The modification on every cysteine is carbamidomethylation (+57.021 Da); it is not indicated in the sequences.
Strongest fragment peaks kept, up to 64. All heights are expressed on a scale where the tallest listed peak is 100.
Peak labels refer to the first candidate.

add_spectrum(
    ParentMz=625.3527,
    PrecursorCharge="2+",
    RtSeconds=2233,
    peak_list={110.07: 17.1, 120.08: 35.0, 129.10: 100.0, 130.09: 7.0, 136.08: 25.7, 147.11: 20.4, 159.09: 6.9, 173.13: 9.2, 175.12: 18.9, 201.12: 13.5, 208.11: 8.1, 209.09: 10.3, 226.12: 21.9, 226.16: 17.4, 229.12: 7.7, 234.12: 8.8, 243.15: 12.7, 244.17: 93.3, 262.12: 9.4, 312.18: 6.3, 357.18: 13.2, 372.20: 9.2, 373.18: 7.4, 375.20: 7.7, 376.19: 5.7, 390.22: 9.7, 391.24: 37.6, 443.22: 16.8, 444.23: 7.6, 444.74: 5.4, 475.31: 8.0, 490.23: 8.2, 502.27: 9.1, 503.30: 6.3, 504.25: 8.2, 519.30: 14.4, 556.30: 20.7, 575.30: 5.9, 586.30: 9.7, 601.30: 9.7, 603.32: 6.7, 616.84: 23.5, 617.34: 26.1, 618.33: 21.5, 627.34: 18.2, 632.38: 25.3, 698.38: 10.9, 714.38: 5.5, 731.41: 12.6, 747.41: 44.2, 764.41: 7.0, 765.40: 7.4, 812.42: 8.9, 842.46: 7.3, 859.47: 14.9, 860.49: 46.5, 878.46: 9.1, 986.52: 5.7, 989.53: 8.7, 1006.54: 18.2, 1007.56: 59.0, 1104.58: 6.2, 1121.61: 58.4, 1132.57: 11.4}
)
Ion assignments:
147.11 y1+ +K
244.17 y2+ +P
391.24 y3+ +F
519.30 y4+ +Q
632.38 y5+ +I
747.41 y6+ +D
860.49 y7+ +I
1007.56 y8+ +F
1121.61 y9+ +N
243.15 b2+ +KN
390.22 b3+ +F
503.30 b4+ +I
618.33 b5+ +D
731.41 b6+ +I
859.47 b7+ +Q
1006.54 b8+ +F
129.10 y1-H2O+
130.09 y1-NH3+
226.16 y2-H2O+
502.27 y4-NH3+
1104.58 y9-NH3+
226.12 b2-NH3+
372.20 b3-H2O+
373.18 b3-NH3+
601.30 b5-NH3+
475.31 a4+
616.84 precursor-NH3++
201.12 int(ID-CO)
229.12 int(ID)
234.12 int(NF-CO)
262.12 int(NF)
357.18 int(DIQ)
375.20 int(NFI)
376.19 int(FID)
504.25 int(DIQF)
120.08 Imm-F
617.34 precursor-NH3++ 13C
Top hit: KNFIDIQFPK
Confidence: very strong, 99%
Modifications: none; Molecular formula: C60H92N14O15; Monoisotopic mass: 1248.6867 Da; Error: +3.3 ppm; Explained intensity: 75%; Source protein: GRB2-related adapter protein 2 (GRAP2, O75791); Measured neutral mass: 1248.691 Da; Order not fixed by the main ion series: none

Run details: Sample organism: Homo sapiens. Method used for fragmentation: HCD.